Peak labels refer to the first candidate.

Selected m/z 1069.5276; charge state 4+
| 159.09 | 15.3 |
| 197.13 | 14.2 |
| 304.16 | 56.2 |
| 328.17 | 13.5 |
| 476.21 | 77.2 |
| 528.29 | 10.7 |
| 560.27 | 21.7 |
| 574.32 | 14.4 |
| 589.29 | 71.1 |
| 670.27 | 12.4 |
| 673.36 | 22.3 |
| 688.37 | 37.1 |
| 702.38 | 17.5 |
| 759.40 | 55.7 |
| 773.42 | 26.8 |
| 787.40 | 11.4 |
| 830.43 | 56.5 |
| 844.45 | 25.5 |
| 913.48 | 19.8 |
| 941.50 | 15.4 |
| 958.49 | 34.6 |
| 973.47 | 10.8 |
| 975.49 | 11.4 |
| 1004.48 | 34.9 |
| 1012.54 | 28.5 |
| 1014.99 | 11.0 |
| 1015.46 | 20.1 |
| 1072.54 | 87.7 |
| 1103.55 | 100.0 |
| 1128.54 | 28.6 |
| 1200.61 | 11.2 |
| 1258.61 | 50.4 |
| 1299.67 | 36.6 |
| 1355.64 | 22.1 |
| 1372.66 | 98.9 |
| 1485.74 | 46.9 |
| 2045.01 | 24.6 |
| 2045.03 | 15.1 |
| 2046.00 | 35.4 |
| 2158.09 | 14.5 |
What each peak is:
304.16 → y2
476.21 → y4
589.29 → y5
759.40 → y7
830.43 → y8
958.49 → y9
1072.54 → y10
1258.61 → y11
1372.66 → y12
1485.74 → y13
2045.01 → y18
2158.09 → y19
574.32 → b5
702.38 → b6
773.42 → b7
844.45 → b8
1004.48 → b9
1103.55 → b10
1200.61 → b11
1299.67 → b12
1355.64 → y12-NH3
197.13 → int(VP)
328.17 → int(PVM)
528.29 → int(PVMLS)
560.27 → int(PFSEV)
673.36 → int(PFSEVI)
159.09 → immonium W
2046.00 → y18 isotope
Interpretation: FLEALQAAC(cam)VPVMLSN(deam)GWELPFSEVINWNQAAVIGDER - 90%
Chemical formula: C193H292N48O58S2; Explained intensity: 83%; Protein match: Exostosin-1 (EXT1, Q16394); Measured neutral mass: 4274.081 Da; Stretches of unproven order: F1-L5, M13-E19, P21-V25, A32-V33, G35-D36, E37-R38

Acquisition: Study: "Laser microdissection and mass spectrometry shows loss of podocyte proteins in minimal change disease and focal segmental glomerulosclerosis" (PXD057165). Taxon: Homo sapiens. The sample: material: kidney glomeruli (laser-microdissected, FFPE biopsy); clinical group: membranous nephropathy. Protease used: trypsin. Instrument of acquisition: Q Exactive.